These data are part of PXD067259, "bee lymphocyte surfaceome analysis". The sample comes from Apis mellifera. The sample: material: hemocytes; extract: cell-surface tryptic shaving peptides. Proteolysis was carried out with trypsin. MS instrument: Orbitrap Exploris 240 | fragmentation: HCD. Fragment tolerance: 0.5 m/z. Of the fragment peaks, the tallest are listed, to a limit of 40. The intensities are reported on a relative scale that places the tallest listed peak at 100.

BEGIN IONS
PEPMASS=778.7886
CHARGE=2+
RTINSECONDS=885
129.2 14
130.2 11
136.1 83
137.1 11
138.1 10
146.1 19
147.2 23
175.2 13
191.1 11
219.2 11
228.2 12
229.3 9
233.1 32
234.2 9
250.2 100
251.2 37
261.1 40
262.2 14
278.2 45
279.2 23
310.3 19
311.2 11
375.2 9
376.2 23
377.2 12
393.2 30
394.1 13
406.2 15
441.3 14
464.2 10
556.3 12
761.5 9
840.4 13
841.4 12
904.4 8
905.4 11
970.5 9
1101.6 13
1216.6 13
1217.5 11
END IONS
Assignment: NYDMESNM(ox)DMYK, 0.90 / NYDM(ox)ESNMDMYK, 0.05
Same sequence; the site is what is uncertain.
Modified residues: oxidation on M8
Molecular formula: C63H93N15O25S3
Theoretical neutral mass: 1555.5629 Da
Precursor mass error: -0.2 ppm
Intensity explained: 53%
Cleavages seen: 7 of 11
Source protein: Hexamerin 70c (Hex70c, A0A8U1C2Y4)
Position in protein: 62-73
Observed mass: 1555.563 Da
Labelled peaks for the leading candidate: 147.2 = y1, 310.3 = y2, 441.3 = y3, 556.3 = y4, 904.4 = y7, 278.2 = b2, 393.2 = b3, 129.2 = y1-H2O, 261.1 = b2-NH3, 375.2 = b3-H2O, 376.2 = b3-NH3, 250.2 = a2, 136.1 = Imm-Y